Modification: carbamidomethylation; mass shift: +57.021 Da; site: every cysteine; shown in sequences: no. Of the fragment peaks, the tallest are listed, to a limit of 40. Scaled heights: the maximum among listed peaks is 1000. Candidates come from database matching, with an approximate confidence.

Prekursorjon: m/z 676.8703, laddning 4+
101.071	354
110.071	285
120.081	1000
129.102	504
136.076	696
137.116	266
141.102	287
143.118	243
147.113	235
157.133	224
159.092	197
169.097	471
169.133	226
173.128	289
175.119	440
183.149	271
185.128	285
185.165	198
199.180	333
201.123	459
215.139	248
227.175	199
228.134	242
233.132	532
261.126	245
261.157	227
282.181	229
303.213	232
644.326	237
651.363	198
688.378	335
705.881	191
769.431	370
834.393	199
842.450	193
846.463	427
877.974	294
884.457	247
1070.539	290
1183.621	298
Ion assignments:
175.12  y1
303.21  y2
769.43  y6
884.46  y7
1070.54  y8
1183.62  y9
705.88  y12^2+
846.46  y15^2+
201.12  b2
644.33  b6
173.13  a2
228.13  AGV internal
282.18  PAL internal
101.07  Q immonium
110.07  H immonium
159.09  W immonium
Potential peptides:
1) LSSLQDVQAAPALAGVLWDHLSEKR (prob. 90%)
Modified residues: none
Mass error: +6.5 ppm
Bonds covered: 10 of 24
From protein: Serine/threonine-protein kinase 32C (STK32C, Q86UX6)
Location: 341-365
Organism: Homo sapiens
Residues the ladder does not order: L1-S2, S3-D6, V7-A10, P11-L13, A14-V16, H20-E23

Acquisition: The sample comes from Homo sapiens. Digestion enzyme: trypsin. Tandem mass spectra were obtained by HCD.